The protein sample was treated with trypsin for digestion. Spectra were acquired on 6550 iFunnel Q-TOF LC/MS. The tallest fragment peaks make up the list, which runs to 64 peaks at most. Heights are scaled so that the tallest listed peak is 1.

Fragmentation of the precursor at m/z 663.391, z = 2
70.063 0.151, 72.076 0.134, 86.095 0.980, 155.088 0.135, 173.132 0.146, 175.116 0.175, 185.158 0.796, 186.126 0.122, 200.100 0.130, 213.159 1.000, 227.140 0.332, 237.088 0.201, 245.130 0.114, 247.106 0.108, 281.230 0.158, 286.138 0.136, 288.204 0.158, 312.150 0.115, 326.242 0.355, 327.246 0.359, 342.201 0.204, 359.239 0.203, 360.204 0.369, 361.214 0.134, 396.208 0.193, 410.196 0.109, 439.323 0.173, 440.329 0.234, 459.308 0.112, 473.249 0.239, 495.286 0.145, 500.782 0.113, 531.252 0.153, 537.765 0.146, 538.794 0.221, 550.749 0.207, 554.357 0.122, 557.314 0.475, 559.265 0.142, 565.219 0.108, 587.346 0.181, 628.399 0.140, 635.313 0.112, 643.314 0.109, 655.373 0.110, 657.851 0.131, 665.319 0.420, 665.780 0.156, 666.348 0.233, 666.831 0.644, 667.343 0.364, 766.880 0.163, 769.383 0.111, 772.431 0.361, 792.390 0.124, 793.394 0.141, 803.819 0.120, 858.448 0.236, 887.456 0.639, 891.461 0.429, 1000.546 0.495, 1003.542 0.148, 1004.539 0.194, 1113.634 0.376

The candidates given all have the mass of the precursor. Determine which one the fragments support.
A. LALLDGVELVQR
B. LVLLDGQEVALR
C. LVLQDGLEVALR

LVLLDGQEVALR (B). Count the b and y ions that match: 1 for A, 14 for B and 10 for C.

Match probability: 0.99
Peaks accounted for: b2+ 213.159, imm L/I 86.095, y8+ 887.456, y9+ 1000.546, y10++ 557.314, y10+ 1113.634, y7+ 772.431, b3+ 326.242, internal LLD 342.201, y3+ 359.239, y5+ 587.346, y1+ 175.116, b4+ 439.323, y2+ 288.204, internal LDG 286.138, b5+ 554.357, y9++ 500.782